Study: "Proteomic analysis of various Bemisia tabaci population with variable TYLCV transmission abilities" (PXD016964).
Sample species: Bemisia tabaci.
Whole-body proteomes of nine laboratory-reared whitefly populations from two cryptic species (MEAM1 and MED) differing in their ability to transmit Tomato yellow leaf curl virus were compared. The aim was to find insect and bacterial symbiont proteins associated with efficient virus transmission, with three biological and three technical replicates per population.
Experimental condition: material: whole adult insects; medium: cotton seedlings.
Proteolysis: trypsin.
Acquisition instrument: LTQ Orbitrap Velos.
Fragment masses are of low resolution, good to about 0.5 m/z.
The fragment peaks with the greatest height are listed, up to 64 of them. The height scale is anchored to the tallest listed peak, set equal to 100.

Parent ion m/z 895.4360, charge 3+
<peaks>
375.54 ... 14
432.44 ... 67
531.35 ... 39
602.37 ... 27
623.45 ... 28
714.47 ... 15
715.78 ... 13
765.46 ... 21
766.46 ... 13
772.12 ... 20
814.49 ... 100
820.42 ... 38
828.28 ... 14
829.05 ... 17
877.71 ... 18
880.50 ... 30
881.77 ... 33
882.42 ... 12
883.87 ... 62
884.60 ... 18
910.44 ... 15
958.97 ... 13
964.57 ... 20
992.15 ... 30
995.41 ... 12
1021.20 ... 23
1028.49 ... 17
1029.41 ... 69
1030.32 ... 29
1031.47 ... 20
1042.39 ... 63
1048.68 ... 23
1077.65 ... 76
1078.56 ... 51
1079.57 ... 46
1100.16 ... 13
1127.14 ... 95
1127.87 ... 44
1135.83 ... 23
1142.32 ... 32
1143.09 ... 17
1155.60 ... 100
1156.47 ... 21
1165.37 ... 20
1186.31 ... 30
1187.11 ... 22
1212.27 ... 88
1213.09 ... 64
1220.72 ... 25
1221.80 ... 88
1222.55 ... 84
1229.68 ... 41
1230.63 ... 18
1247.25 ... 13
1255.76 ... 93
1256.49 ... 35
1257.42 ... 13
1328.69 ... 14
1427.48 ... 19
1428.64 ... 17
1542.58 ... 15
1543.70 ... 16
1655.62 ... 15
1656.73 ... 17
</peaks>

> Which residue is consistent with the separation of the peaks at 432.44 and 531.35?
It works out to 98.91, which fits valine (V) (residue mass 99.07).

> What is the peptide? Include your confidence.
ILPEGIGEVQEYVDIC[Methylthio]DYAVGLSR
Match confidence: 0.99

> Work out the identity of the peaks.
432.44 y4, 531.35 y5, 602.37 y6, 623.45 b6, 714.47 b13++, 765.46 y7, 766.46 y7 M+1, 772.12 b14++, 828.28 b15++, 880.50 y8, 1029.41 y9, 1030.32 y9 M+1, 1042.39 b18++, 1077.65 b19++, 1127.14 b20++, 1142.32 y10, 1155.60 b21++, 1212.27 b22++, 1220.72 y22-H2O++, 1229.68 y22++, 1255.76 b23++, 1328.69 b12

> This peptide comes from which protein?
aldehyde dehydrogenase (NAD(+)) (BEMITA_LOCUS9541, A0A9P0C9D1), residues 142 to 165.

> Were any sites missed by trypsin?
No.

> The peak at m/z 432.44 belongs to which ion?
The signal at m/z 432.44 corresponds to y4, namely the last 4 residues (GLSR), charge 1+.

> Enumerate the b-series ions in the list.
b6, b12, b13, b14, b15, b18, b19, b20, b21, b22 and b23.